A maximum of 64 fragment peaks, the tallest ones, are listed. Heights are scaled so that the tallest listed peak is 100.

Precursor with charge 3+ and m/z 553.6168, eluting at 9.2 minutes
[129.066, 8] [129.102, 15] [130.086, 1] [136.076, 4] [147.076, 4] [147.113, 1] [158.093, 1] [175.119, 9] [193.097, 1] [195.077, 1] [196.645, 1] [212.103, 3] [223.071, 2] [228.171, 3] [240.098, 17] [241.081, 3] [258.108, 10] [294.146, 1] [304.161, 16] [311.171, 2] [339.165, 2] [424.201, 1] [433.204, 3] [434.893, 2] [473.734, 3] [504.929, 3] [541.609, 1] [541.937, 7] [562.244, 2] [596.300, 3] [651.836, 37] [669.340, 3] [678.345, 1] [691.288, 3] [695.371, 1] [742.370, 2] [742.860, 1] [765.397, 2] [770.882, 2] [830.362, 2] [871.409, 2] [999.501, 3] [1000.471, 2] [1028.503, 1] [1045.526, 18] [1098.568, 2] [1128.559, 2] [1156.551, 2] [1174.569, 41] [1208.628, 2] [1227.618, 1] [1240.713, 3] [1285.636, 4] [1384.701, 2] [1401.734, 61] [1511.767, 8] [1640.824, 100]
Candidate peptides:
1. EQVKEVVREEEER (near certain)
Modified residues: none
Theoretical neutral mass: 1657.8271 Da
Precursor error: +0.9 ppm
Bonds covered: 12 of 12
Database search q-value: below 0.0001
Source protein: HIT domain-containing protein (SMACR_01091, A0A8S8ZLZ9)
Location: 205-217
Organism: Sordaria macrospora
Stretches of unproven order: none
Labelled peaks: 158.093 -> y1-17, 175.119 -> y1, 228.171 -> internal-VK, 240.098 -> b2-18, 241.081 -> b2-17, 258.108 -> b2, 304.161 -> y2, 339.165 -> b3-18, 424.201 -> y6^2, 433.204 -> y3, 434.893 -> y10^3, 473.734 -> y7^2, 562.244 -> y4, 596.300 -> b5-18, 651.836 -> y10^2, 669.340 -> b11-18^2, 678.345 -> b11^2, 691.288 -> y5, 695.371 -> b6-18, 742.860 -> b12^2, 765.397 -> y12^2, 830.362 -> y6-17, 1028.503 -> y8-17, 1045.526 -> y8, 1156.551 -> y9-18, 1174.569 -> y9, 1208.628 -> b10-18, 1285.636 -> y10-17, 1384.701 -> y11-17, 1401.734 -> y11

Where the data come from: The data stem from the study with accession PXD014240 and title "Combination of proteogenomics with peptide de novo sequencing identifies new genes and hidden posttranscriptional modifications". The sample was obtained from Sordaria macrospora. Conditions of this sample: strain: R19027 (wild type); genotype: wild type; genome: PRJNA391581; material: mycelium; time: 7 days; medium: BMM liquid medium; method: trypsin digestion, pH 8. The peptides result from digestion with trypsin.